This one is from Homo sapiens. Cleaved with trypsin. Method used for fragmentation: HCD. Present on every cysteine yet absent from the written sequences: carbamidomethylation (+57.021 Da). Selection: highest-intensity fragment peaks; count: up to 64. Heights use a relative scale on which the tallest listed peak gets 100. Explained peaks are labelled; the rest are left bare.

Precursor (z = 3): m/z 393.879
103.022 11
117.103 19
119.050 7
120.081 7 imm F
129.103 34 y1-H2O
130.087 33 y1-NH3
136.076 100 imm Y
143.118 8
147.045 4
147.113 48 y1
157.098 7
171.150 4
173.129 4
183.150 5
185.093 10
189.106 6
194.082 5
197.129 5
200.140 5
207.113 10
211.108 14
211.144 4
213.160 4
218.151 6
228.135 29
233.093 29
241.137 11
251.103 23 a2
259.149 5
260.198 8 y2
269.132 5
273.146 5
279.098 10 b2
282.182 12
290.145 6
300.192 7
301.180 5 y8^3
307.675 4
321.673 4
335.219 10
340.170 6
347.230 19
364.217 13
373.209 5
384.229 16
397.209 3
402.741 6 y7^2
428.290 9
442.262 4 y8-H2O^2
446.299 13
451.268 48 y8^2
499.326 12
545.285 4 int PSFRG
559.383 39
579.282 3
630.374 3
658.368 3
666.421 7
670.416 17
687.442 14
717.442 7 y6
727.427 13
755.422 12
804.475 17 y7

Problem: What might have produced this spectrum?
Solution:
#1 YDPSFRGPIK (firm, 99%)